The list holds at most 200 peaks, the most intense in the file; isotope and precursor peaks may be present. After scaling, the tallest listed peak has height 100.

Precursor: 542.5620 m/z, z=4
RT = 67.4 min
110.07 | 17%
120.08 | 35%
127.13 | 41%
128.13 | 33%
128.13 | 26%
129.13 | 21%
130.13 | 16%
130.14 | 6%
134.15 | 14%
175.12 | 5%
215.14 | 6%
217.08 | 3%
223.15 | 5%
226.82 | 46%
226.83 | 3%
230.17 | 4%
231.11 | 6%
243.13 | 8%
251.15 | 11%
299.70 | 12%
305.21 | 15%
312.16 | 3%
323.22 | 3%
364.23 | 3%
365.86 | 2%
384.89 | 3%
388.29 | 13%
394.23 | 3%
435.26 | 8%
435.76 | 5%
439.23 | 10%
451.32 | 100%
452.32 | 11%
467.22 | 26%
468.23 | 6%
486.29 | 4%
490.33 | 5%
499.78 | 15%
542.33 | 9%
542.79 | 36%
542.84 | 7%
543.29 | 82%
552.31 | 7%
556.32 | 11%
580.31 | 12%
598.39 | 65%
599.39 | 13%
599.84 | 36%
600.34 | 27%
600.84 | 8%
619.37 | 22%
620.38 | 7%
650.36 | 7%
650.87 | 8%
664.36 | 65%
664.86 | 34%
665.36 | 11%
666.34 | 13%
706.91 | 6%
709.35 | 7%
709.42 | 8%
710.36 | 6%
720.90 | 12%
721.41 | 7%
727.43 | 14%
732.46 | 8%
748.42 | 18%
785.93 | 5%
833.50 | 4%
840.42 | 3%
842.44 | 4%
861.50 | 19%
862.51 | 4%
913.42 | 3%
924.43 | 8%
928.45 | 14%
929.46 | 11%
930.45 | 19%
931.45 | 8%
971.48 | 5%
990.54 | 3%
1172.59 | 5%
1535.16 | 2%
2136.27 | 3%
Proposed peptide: DTLHLEGK(+304.21)ELEFK(+304.21)
Confidence: almost certain, 99%
Modified residues: a TMTpro tag on K8 and a TMTpro tag on K13 | Calculated monoisotopic mass: 2166.2182 Da | Share of listed intensity explained: 66% | Cleavages seen: 9 of 12 | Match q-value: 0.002 | Precursor neutral mass: 2166.219 Da | Residues the ladder does not order: D1-T2, L3-H4, G7-K8
Matched peaks:
| m/z | ion |
|---|---|
| 110.07 | H immonium |
| 120.08 | F immonium |
| 127.13 | tag reporter |
| 128.13 | tag reporter |
| 128.13 | tag reporter |
| 129.13 | tag reporter |
| 130.13 | tag reporter |
| 130.14 | tag reporter |
| 134.15 | tag reporter |
| 215.14 | int TL |
| 217.08 | b2 |
| 223.15 | int LH-28 |
| 243.13 | int LE |
| 251.15 | int LH |
| 299.70 | y2^2 |
| 305.21 | intact tag |
| 312.16 | b3-18 |
| 364.23 | int LHL |
| 439.23 | a4 |
| 451.32 | y1 |
| 452.32 | y1 13C |
| 467.22 | b4 |
| 468.23 | b4 13C |
| 490.33 | int GK(+304.21) |
| 552.31 | a5 |
| 580.31 | b5 |
| 598.39 | y2 |
| 599.39 | y2 13C |
| 599.84 | b8^2 |
| 600.34 | b8^2 13C |
| 600.84 | b8^2 13C2 |
| 619.37 | int EGK(+304.21) |
| 620.38 | int EGK(+304.21) 13C |
| 664.36 | b9^2 |
| 664.86 | b9^2 13C |
| 665.36 | b9^2 13C2 |
| 709.35 | b6 |
| 709.42 | y3-18 |
| 710.36 | b6 13C |
| 720.90 | b10^2 |
| 721.41 | b10^2 13C |
| 727.43 | y3 |
| 732.46 | int LEGK(+304.21) |
| 748.42 | int EGK(+304.21)E |

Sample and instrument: Digestion: trypsin. Instrument for these spectra: Orbitrap Fusion Lumos.